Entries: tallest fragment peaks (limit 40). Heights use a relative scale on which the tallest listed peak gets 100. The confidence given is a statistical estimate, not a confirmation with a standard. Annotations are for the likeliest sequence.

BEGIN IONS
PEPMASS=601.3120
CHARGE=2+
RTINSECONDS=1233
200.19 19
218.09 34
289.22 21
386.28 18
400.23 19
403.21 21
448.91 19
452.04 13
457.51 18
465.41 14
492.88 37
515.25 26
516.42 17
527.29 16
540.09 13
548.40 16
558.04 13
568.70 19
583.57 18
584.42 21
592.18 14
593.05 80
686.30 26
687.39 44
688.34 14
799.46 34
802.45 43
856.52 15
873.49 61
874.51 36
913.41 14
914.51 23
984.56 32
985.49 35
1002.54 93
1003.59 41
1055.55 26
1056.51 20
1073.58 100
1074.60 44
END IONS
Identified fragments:
* 218.09 = y(2)
* 289.22 = y(3)
* 403.21 = y(4)
* 687.39 = y(7)
* 802.45 = y(8)
* 873.49 = y(9)
* 1002.54 = y(10)
* 1073.58 = y(11)
* 200.19 = b(2)
* 400.23 = b(4)
* 515.25 = b(5)
* 686.30 = b(7)
* 799.46 = b(8)
* 913.41 = b(9)
* 457.51 = b(9)^2
* 984.56 = b(10)
* 1055.55 = b(11)
* 386.28 = y(4)-17
* 856.52 = y(9)-17
* 985.49 = y(10)-17
* 492.88 = b(10)^2 or y(10)-18^2
* 592.18 = prec-18^2
* 688.34 = y(7) iso1
* 874.51 = y(9) iso1
* 1003.59 = y(10) iso1
* 1074.60 = y(11) iso1
Sequences that fit:
1. KAEADGNINAAK	99%
Molecular formula: C49H84N16O19 | Calculated monoisotopic mass: 1200.6099 Da | Precursor mass error: -0.3 ppm | Explained intensity: 75% | Bonds covered: 10 of 11 | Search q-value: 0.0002 | Precursor neutral mass: 1200.609 Da | Order not shown by the fragments: G6-N7

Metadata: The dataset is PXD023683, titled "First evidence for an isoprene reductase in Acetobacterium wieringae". An anaerobic enrichment culture dominated by Acetobacterium wieringae (with a minor Comamonas sp.) was grown on H2/bicarbonate with or without isoprene to find proteins involved in isoprene reduction to methylbutene. Label-free comparative metaproteomics of replicate cultures from both conditions was combined with metagenome-assembled genomes. Sample details: organism: enrichment culture (Acetobacterium wieringae and Comamonas sp.); material: cells; medium: H2/bicarbonate minimal medium; treatment: no isoprene; time: 10 days. The sample was digested using trypsin. Tandem mass spectra were obtained on Orbitrap Fusion Lumos by means of HCD fragmentation. Fragment m/z values are accurate only to about 0.5.